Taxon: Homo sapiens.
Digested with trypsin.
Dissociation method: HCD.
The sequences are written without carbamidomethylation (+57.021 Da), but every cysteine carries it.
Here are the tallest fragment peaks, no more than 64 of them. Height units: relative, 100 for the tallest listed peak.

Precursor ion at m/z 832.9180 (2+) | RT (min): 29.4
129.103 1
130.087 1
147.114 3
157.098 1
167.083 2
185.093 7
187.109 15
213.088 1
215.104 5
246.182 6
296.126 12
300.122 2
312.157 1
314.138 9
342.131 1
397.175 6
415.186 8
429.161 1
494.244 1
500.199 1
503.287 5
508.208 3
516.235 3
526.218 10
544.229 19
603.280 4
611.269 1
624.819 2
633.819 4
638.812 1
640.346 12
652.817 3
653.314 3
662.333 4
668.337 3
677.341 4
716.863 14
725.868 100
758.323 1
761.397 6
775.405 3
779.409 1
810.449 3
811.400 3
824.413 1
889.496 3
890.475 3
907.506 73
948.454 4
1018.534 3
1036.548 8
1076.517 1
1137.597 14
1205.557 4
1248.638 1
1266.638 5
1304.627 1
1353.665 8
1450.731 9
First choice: DVPSETEPGIHQEVK
Confidence in the match: very strong
Also possible: n/a
Formula: C71H113N19O27
Precursor error: +9.7 ppm
Precursor neutral mass: 1663.821 Da
Order taken from the database: G9-I10, Q12-E13
Ions assigned: 725.868 y13++, 907.506 y8+, 544.229 internal PSETE, 187.109 a2+, 1137.597 y10+, 716.863 y13-H2O++, 640.346 y5+, 296.126 internal PSE-H2O, 314.138 internal PSE, 1450.731 y13+, 1036.548 y9+, 1353.665 y12+, 415.186 internal PSET, 185.093 internal PS, 246.182 y2+, 503.287 y4+, 1266.638 y11+, 215.104 b2+, 677.341 y12++, 633.819 y11++, 662.333 internal PGIHQE, 775.405 y14++, 890.475 y8-NH3+, 889.496 y8-H2O+, 810.449 y7+, 1018.534 y9-H2O+, 668.337 y12-H2O++, 147.114 y1+, 167.083 internal PS-H2O, 624.819 y11-H2O++, 157.098 internal PS-CO, 129.103 y1-H2O+, 312.157 b3+, 758.323 b7+, 1248.638 y11-H2O+, 611.269 b6-H2O+, 130.087 y1-NH3+